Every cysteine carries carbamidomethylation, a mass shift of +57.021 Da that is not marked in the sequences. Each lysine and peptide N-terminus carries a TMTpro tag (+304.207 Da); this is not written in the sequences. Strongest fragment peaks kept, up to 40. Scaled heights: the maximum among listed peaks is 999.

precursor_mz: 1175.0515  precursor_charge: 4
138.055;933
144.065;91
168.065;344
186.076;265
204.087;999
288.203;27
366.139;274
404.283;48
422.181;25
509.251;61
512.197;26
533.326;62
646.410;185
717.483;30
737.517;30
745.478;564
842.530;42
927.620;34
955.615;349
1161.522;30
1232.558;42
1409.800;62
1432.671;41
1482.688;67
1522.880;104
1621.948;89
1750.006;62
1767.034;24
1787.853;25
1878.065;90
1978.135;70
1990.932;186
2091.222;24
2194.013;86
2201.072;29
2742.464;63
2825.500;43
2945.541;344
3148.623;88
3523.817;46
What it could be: {"VELVPLPPWQPVGENFTLSCR, glycosylated (about 1955 Da of glycan, composition uncertain)": "90%"}
Neutral mass: 4696.177 Da
Peak annotations: y3 = 422.181, y15 = 1787.853, b1 = 404.283, b2 = 533.326, b3 = 646.410, b4 = 745.478, b5 = 842.530, b6 = 955.615, a4 = 717.483, a6 = 927.620, HexNAc fragment = 138.055, HexNAc fragment = 144.065, HexNAc-2H2O = 168.065, HexNAc-H2O = 186.076, HexNAc = 204.087, HexHexNAc = 366.139, Y0 = 2742.464, Y1 = 2945.541, Y2 = 3148.623, int(PPWQ) = 509.251

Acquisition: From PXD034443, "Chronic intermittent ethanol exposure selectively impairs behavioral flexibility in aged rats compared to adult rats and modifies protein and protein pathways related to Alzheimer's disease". Sample organism: Rattus norvegicus. Experimental condition: material: hippocampus; time: aged (70 weeks old at start); tmt mix: ethanol gavage and water gavage rats; fraction: 9. Digestion: trypsin. Instrument for these spectra: Q Exactive HF.